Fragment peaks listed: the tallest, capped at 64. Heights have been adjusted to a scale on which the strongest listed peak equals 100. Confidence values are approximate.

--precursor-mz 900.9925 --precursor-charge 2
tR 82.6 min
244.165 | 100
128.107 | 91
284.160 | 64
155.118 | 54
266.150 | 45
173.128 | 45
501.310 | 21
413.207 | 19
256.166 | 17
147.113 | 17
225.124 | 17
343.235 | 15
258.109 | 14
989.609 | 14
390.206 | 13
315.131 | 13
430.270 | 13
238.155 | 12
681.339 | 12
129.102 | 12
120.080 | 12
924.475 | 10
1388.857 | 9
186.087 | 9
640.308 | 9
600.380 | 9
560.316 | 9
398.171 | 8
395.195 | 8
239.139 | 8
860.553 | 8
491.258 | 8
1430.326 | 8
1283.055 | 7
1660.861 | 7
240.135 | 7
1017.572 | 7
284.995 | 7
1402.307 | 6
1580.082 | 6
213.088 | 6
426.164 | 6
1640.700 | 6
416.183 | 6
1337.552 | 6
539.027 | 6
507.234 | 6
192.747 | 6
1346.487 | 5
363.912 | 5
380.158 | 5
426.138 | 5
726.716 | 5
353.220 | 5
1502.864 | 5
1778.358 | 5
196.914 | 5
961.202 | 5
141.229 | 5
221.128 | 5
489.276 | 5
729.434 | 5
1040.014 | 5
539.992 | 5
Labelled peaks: 147.113 y1 +K; 244.165 y2 +P; 343.235 y3 +V; 430.270 y4 +S; 501.310 y5 +A; 600.380 y6 +V; 284.160 b2 +[+42.0106]-LQ; 413.207 b3 +E; 129.102 y1-H2O; 266.150 b2-H2O; 395.195 b3-H2O; 128.107 a1; 256.166 a2; 186.087 internal-GQ; 258.109 internal-QE; 315.131 internal-QEG; 390.206 internal-LEF; 416.183 internal-EGQT; 489.276 internal-EFLV; 120.080 immonium F
Possible identities:
- [+42.0106]-LQEGQTLEFLVASVPK (99%)
Protein match: Laminin subunit beta-2 (LAMB2, P55268)
Species: Homo sapiens

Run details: Species of origin: Homo sapiens. Sample details: clinical group: histologically normal; time: adult; material: urinary bladder; extract: SDS-PAGE gel protein fractionation; method: gel fractionation, LTQ Orbitrap Elite; fraction: 04. enzyme=trypsin. Fragmentation | HCD.